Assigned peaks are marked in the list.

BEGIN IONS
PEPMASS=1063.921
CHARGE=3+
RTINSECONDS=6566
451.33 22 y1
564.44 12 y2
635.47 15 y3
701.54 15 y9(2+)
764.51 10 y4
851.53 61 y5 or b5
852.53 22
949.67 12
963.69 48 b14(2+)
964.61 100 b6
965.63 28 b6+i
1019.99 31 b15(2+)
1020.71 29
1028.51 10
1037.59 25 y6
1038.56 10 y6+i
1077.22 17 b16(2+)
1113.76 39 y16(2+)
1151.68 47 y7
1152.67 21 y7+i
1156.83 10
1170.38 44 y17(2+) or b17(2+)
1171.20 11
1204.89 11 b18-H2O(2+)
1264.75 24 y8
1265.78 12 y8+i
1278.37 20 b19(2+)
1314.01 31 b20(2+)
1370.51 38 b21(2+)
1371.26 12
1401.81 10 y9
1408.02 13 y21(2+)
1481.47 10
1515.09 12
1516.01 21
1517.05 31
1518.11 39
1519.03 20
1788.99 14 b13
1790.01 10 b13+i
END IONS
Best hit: (+304.21)-AFNTLLPNLEEIEHLNWSEALK(+304.21)
How sure: 0.99
Molecular formula: C134[13C]14H231N31[15N]4O42 | Bonds covered: 10 of 21 | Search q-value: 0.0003 | Neutral mass: 3188.741 Da

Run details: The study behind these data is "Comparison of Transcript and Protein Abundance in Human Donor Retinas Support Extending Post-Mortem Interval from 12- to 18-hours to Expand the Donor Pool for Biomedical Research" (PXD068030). The sample under study is from Homo sapiens. Sample details: material: retina (macular punch inferior to fovea); mixed in multiplex: post-mortem interval 12 h and 18 h, 7 donors; fraction: high pH fraction 32% acetonitrile. The protease here was trypsin. Instrument: Orbitrap Eclipse (fragmentation by CID). Fragments were measured at unit resolution, so match them within 0.5 m/z.